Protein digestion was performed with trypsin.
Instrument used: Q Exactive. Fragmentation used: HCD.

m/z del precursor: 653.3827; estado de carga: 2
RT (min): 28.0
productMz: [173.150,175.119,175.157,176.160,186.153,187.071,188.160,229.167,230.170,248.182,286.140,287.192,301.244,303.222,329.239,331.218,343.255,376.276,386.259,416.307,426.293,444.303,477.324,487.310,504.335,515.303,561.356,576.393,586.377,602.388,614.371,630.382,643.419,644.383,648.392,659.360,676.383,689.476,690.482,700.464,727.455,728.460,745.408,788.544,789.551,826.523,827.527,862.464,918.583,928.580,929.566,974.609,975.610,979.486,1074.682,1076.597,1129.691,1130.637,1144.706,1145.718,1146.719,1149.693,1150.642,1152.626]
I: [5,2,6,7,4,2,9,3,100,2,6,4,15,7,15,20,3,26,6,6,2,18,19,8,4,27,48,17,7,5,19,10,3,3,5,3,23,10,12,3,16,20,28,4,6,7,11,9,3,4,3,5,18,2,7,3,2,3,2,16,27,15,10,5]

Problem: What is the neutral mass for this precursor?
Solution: 1304.751 Da [(m/z − 1.00728) × 2].

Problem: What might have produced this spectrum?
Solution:
- (tmt)-TLWN(deam)GQK(tmt) (0.99)

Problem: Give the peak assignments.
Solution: 230.17 -> whole tag, 303.22 -> a1, 331.22 -> b1, 376.28 -> y1, 416.31 -> a2, 426.29 -> b2-H2O, 444.30 -> b2, 487.31 -> y2-NH3, 504.34 -> y2, 561.36 -> y3, 602.39 -> a3, 630.38 -> b3, 644.38 -> p-H2O(2+), 659.36 -> y4-NH3, 676.38 -> y4, 745.41 -> b4, 862.46 -> y5